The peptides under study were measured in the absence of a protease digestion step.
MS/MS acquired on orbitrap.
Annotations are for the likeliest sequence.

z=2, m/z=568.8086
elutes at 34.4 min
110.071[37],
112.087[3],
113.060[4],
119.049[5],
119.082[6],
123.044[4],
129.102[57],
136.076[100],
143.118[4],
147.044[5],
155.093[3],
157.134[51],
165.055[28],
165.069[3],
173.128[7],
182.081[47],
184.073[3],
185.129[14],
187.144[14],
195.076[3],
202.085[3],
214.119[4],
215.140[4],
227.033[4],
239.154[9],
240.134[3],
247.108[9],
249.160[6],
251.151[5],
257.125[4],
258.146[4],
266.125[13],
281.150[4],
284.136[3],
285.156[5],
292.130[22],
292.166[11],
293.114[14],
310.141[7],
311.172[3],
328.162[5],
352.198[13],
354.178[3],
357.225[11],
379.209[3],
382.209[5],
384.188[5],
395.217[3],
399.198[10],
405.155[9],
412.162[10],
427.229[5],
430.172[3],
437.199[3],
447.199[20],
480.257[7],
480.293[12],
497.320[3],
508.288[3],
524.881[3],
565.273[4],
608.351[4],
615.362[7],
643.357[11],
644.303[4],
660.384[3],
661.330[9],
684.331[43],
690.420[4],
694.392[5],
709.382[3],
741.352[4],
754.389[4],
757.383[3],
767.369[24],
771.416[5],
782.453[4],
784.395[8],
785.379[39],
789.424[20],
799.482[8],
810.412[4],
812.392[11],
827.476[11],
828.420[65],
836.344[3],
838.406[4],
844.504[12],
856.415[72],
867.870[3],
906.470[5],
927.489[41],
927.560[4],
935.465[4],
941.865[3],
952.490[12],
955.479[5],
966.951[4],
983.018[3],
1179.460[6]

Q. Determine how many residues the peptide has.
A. 9 residues.

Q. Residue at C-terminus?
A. Tyrosine (Y)

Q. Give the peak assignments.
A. immonium Y (136.076); a2 (157.134); y1 (182.081); immonium H (110.071); y2-H2O (292.130); y6 (789.424); y3 (447.199); y2-NH3 (293.114); b2 (185.129); internal-TLH (352.198); internal-KTLH (480.293); y7 (952.490); b7 (827.476); y5 (661.330); a7 (799.482); internal-TLHQ (480.257); y2 (310.141); y6-H2O (771.416); y5-NH3 (644.303); y7-NH3 (935.465); b6 (690.420); y3-NH3 (430.172); internal-LHQ (379.209); y6++ (395.217)

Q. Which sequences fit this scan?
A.
1) ALYKTLHQY 0.99

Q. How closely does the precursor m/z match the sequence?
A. Against the calculated m/z of 568.8086, the error is 0.0 ppm.